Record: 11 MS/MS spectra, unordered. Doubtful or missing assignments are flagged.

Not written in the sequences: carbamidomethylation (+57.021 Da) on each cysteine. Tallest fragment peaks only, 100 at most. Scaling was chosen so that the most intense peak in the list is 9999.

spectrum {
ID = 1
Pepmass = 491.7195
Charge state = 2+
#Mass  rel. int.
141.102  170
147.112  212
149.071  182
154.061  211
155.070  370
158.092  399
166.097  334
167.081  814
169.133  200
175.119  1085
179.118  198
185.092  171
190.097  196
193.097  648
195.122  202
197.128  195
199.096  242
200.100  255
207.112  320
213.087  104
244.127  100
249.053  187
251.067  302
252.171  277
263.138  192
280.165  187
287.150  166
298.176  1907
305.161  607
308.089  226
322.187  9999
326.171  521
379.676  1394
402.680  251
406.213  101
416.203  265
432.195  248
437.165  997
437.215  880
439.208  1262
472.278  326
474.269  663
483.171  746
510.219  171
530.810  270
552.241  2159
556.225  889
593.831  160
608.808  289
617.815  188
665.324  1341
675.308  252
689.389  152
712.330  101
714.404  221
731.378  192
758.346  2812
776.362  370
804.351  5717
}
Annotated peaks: nothing assigned
Matches: unassigned

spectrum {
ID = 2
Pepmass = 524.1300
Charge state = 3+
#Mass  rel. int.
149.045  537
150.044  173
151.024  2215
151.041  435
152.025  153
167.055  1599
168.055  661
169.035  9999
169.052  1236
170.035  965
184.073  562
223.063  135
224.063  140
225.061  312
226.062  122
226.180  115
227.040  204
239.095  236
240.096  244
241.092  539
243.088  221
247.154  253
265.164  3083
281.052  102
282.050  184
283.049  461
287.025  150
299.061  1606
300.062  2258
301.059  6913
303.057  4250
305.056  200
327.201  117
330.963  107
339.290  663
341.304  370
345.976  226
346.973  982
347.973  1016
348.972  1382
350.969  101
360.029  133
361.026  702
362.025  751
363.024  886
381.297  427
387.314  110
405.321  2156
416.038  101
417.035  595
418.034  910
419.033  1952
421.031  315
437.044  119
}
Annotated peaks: nothing assigned
Matches: not identified

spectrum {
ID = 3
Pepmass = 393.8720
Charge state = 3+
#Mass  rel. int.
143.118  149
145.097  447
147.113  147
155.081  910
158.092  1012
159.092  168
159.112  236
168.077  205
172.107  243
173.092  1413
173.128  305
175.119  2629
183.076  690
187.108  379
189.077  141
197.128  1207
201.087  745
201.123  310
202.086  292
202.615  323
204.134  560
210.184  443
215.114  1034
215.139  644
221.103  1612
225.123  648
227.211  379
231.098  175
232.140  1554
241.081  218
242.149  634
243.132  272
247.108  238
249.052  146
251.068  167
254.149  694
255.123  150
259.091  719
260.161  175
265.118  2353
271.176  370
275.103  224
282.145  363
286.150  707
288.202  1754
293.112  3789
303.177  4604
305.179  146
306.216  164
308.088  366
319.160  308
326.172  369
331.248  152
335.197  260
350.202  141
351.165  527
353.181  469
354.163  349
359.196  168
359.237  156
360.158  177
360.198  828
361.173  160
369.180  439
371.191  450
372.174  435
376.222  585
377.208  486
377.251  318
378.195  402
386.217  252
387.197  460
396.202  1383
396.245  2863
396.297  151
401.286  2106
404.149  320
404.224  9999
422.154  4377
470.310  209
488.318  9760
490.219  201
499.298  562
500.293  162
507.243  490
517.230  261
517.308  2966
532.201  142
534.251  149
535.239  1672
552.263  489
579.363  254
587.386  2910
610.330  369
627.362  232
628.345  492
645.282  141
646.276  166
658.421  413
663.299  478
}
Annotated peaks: nothing assigned
Matches: unassigned

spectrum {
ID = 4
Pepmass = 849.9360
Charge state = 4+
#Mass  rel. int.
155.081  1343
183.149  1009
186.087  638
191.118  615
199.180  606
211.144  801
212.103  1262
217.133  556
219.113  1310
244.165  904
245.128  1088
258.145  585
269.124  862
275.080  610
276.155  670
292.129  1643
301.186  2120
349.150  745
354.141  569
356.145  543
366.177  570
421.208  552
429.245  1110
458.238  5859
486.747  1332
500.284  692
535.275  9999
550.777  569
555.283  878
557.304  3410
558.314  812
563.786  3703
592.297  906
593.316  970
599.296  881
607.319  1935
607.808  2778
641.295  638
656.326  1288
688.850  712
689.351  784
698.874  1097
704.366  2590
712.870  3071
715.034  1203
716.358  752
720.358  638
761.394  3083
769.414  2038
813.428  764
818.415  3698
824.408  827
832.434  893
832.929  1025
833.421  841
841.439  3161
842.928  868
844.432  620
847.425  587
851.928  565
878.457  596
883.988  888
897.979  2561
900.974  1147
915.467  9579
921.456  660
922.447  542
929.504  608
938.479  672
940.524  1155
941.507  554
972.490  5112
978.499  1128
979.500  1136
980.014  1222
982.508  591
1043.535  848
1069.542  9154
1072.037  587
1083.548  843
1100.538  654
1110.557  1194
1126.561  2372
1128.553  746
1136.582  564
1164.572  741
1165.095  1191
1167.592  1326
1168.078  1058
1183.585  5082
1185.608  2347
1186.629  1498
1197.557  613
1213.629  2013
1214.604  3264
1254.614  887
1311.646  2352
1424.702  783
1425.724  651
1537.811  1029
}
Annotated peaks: nothing assigned
Matches: no confident match

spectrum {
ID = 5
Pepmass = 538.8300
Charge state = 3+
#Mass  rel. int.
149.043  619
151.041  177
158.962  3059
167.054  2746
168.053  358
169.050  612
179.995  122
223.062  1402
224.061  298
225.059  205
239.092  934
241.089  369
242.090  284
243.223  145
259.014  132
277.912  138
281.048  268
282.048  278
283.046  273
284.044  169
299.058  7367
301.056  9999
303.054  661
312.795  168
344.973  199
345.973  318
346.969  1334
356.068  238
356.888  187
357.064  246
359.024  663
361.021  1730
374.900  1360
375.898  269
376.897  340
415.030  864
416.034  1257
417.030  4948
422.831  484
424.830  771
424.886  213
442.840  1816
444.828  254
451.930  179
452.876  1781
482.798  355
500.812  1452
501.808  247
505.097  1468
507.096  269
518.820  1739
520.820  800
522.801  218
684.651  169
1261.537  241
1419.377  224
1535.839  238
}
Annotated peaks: nothing assigned
Matches: none found

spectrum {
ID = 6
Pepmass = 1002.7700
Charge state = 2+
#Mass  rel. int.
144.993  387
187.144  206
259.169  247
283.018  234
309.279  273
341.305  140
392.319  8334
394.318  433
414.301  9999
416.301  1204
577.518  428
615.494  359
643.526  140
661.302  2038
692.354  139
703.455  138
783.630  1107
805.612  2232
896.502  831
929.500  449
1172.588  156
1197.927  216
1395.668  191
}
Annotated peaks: nothing assigned
Matches: none found

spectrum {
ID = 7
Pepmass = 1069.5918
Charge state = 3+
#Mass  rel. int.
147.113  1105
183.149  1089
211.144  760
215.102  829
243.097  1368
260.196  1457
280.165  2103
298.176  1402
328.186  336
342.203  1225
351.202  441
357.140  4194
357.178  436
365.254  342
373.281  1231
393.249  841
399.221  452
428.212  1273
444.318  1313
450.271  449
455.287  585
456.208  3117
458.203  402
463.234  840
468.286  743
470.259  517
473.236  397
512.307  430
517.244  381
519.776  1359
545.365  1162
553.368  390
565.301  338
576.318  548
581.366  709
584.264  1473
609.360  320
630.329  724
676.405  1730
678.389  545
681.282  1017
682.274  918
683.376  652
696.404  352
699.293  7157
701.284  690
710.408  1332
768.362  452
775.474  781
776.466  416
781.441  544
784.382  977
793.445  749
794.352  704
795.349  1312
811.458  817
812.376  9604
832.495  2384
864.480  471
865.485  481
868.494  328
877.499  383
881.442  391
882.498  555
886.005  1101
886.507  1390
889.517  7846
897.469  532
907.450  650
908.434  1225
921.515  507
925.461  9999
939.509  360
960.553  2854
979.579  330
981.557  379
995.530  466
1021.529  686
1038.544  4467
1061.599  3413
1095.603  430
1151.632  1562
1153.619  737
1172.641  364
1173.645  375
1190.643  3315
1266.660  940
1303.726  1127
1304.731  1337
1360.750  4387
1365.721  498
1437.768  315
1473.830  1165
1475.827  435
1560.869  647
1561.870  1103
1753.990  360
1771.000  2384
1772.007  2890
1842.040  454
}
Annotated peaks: nothing assigned
Matches: unassigned

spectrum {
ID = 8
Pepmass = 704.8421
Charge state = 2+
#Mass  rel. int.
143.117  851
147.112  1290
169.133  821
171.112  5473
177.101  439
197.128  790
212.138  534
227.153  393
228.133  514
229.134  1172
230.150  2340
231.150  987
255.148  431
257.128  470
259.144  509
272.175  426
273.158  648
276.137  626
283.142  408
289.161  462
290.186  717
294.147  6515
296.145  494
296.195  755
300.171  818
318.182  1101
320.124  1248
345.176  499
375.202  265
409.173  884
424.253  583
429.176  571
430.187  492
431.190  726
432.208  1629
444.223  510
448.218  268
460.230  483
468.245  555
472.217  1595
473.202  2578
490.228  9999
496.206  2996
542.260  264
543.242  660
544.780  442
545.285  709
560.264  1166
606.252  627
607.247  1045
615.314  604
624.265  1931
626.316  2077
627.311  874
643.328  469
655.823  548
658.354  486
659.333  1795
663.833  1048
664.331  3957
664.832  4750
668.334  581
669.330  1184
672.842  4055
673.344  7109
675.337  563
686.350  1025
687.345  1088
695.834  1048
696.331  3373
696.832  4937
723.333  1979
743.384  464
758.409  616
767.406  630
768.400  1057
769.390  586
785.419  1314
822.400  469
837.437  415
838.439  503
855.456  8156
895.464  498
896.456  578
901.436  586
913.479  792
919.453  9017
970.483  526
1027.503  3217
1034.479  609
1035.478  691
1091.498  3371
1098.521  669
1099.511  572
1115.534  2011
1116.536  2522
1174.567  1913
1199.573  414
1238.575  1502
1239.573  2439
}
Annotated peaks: y1 +K 147.112; y2 +M(+15.99) 294.147; y3 +D 409.173; y4 +S 496.206; y5 +Q 624.265; y6 +V 723.333; y7 +V 822.400; y8 +P 919.453; y8^2+ 460.230; y9 +D 1034.479; y10 +G 1091.498; y11 +F 1238.575; b1 +(+42.01)-K 171.112; b2 +F 318.182; b3 +G 375.202; b4 +D 490.228; b6 +PV 686.350; b7 +V 785.419; b8 +Q 913.479; b10 +SD 1115.534; y2-64 230.150; y2-18 276.137; y3-64 345.176; y4-64 432.208; y5-64 560.264; y5-18 606.252; y6-64 659.333; y7-64 758.409; y8-64 855.456; y8-18 901.436; y9-64 970.483; y10-64 1027.503; y11-64 1174.567; b2-18 300.171; b4-18 472.217; b4-17 473.202; b6-18 668.334; b7-18 767.406; b8-18 895.464; b8-17 896.456; a1 143.117; a2 290.186; a6 658.354; parent-64^2+ 672.842; parent-18^2+ 695.834; parent-17^2+ 696.331; int PV-28 169.133; int PV 197.128; int VQ 228.133; int PVV 296.195; int FGD 320.124; int PVVQ 424.253; int VQSD 430.187; int PVVQSD 626.316; int PVVQSD iso1 627.311; parent-17^2+ iso1 696.832; y9 iso1 1035.478; b10 iso1 1116.536
Matches:
* (+42.01)-KFGDPVVQSDM(+15.99)K, confident

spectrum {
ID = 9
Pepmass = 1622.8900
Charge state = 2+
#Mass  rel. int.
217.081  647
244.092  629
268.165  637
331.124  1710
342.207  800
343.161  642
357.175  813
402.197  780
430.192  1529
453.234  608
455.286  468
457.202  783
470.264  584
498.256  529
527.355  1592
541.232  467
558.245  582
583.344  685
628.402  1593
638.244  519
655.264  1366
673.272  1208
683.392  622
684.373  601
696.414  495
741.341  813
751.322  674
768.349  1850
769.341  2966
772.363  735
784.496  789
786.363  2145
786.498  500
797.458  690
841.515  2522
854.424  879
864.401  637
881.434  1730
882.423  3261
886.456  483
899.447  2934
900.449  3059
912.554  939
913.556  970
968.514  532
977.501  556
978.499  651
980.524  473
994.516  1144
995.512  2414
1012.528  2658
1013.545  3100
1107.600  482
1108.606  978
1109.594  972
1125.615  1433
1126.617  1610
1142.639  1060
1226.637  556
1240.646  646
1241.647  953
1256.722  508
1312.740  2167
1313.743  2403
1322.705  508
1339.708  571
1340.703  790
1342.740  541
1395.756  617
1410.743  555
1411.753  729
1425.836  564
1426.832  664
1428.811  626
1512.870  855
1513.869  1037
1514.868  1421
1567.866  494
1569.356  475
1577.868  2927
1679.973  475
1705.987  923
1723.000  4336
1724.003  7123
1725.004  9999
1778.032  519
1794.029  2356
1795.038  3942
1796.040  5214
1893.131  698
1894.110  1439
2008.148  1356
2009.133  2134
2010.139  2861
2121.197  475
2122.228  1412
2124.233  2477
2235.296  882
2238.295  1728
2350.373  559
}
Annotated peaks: nothing assigned
Matches: unknown

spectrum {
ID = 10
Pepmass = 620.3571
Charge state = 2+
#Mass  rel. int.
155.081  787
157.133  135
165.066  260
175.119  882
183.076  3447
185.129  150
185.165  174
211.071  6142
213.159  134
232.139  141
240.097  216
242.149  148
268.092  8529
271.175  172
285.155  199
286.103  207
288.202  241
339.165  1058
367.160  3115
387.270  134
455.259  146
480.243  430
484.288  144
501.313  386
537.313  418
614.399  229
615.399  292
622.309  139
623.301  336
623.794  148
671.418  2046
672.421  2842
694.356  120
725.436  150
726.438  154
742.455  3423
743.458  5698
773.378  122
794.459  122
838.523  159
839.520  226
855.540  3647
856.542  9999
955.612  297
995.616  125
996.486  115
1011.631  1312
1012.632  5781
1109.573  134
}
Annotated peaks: nothing assigned
Matches: unidentified

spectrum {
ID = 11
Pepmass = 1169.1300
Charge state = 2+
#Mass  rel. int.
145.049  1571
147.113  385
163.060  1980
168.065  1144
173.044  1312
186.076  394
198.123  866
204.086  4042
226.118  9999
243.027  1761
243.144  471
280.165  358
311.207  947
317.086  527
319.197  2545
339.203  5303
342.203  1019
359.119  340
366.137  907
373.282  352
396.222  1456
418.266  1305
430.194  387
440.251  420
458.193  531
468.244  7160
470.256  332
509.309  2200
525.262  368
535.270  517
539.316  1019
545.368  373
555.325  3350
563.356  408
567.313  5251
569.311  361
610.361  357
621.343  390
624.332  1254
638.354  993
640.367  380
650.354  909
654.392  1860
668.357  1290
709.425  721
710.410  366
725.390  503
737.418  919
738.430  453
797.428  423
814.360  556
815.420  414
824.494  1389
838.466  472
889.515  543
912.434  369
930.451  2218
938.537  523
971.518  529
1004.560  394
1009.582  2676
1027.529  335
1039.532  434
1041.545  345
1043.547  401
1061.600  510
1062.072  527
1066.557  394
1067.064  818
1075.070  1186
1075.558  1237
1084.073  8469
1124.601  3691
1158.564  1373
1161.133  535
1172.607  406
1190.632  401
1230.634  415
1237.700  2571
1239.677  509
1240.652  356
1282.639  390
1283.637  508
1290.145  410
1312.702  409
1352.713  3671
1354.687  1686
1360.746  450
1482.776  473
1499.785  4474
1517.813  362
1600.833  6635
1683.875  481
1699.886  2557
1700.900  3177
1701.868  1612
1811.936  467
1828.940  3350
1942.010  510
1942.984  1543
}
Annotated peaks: nothing assigned
Matches: unassigned

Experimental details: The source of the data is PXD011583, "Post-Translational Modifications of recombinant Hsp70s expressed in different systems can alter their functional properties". SDS-PAGE gel sections (150–38 kDa) reduced with TCEP, alkylated with iodoacetamide, trypsin digested; C8 trap and C18AQ nano column, 90 min gradient; Q Exactive HCD data-dependent MS/MS with inclusion list of predicted PTM peptides. Analysis was carried out on Q Exactive.